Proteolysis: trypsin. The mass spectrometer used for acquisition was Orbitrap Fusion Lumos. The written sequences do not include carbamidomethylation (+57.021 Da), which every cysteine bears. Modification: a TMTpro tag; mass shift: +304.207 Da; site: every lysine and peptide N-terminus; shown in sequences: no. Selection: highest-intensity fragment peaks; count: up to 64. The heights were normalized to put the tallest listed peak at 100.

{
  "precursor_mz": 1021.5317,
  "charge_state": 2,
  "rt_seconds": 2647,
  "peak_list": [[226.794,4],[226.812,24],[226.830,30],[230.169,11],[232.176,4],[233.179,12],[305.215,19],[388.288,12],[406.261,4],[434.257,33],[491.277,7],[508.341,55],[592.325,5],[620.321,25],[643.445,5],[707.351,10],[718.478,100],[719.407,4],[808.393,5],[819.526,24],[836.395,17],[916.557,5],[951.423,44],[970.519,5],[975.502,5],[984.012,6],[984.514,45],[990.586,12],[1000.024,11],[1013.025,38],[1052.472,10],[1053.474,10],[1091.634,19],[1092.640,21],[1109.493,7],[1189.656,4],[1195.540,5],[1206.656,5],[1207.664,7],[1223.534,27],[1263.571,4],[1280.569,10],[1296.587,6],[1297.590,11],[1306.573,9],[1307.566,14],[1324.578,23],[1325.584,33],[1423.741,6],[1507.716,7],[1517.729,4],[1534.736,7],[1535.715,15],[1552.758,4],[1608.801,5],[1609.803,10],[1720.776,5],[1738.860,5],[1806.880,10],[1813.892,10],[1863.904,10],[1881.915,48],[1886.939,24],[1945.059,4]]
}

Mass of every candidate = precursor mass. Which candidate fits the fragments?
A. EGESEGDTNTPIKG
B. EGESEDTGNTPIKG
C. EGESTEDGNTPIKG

B, that is, EGESEDTGNTPIKG.

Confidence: very high, 99%
Ions assigned: intact tag (305.22) | a1 (406.26) | b1 (434.26) | b2 (491.28) | y2 (508.34) | a3 (592.33) | b3 (620.32) | internal-PIK (643.45) | b4 (707.35) | y4 (718.48) | y5 (819.53) | b5 (836.40) | b6 (951.42) | b13-NH3^2+ (975.50) | b13^2+ (984.01) | y7 (990.59) | precursor-NH3^2+ (1013.03) | b7 (1052.47) | b7 M+1 (1053.47) | y8 (1091.63) | y8 M+1 (1092.64) | b8 (1109.49) | a9 (1195.54) | y9 (1206.66) | b9 (1223.53) | a10 (1296.59) | b10-H2O (1306.57) | b10-NH3 (1307.57) | b10 (1324.58) | b10 M+1 (1325.58) | y13 (1608.80)